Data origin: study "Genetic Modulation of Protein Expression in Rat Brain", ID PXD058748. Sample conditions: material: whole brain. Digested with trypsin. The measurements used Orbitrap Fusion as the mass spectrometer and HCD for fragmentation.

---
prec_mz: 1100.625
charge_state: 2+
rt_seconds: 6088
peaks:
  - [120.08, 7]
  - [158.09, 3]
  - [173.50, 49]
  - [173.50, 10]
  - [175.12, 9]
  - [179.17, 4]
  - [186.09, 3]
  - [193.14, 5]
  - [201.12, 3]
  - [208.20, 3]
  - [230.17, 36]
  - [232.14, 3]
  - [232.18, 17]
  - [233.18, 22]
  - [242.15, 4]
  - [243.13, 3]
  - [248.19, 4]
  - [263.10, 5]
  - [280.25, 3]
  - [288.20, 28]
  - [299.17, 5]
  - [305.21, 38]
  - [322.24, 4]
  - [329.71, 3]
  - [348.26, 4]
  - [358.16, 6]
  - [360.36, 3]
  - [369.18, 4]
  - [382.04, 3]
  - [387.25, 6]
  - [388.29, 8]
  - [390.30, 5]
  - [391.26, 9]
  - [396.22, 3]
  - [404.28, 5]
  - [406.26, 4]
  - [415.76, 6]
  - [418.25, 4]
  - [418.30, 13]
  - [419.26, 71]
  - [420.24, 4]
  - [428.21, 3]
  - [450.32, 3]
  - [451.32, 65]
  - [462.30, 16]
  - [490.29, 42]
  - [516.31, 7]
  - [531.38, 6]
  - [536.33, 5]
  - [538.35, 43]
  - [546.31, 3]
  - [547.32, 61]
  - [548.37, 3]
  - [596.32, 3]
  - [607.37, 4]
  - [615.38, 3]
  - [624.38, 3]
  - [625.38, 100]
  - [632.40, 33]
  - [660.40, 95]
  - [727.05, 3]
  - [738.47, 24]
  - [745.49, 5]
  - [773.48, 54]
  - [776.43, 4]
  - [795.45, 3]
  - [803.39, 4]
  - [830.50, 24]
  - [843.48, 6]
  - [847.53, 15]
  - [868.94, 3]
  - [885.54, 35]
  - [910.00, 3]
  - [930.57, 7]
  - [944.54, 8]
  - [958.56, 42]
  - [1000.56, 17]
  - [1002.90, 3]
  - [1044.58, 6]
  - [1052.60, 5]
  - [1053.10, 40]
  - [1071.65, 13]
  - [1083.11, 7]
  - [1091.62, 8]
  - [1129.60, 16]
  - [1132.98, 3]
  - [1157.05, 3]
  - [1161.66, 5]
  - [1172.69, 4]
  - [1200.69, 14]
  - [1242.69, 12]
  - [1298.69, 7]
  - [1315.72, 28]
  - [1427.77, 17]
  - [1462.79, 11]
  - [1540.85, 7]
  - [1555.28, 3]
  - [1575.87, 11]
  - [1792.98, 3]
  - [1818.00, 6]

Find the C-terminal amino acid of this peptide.
Lysine, i.e. K.

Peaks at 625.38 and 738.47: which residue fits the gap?
The peaks are 113.09 apart, matching leucine or isoleucine (L/I) with residue mass 113.08.

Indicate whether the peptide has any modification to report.
Yes, modified as follows: a TMTpro tag on the N-terminus and a TMTpro tag on K15.

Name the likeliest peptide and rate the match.
(+304.21)-NAGLLGQLEDFISSK(+304.21) [very high, 99%]

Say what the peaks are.
- 120.08: immonium F
- 158.09: int GQ-CO
- 186.09: int GQ
- 201.12: int IS
- 242.15: int QL
- 243.13: int LE
- 263.10: int DF
- 299.17: int LGQ
- 305.21: tag ion
- 358.16: int LED
- 391.26: a1
- 419.26: b1
- 428.21: int GQLE
- 451.32: y1
- 462.30: a2
- 490.29: b2
- 538.35: y2
- 547.32: b3
- 607.37: y3-H2O
- 625.38: y3
- 632.40: a4
- 660.40: b4
- 738.47: y4
- 745.49: a5
- 773.48: b5
- 830.50: b6
- 885.54: y5
- 930.57: a7
- 958.56: b7
- 1000.56: y6
- 1071.65: b8
- 1091.62: p-H2O^2
- 1129.60: y7
- 1172.69: a9
- 1200.69: b9
- 1242.69: y8
- 1298.69: b10-NH3
- 1315.72: b10
- 1427.77: y10
- 1462.79: b11
- 1540.85: y11
- 1575.87: b12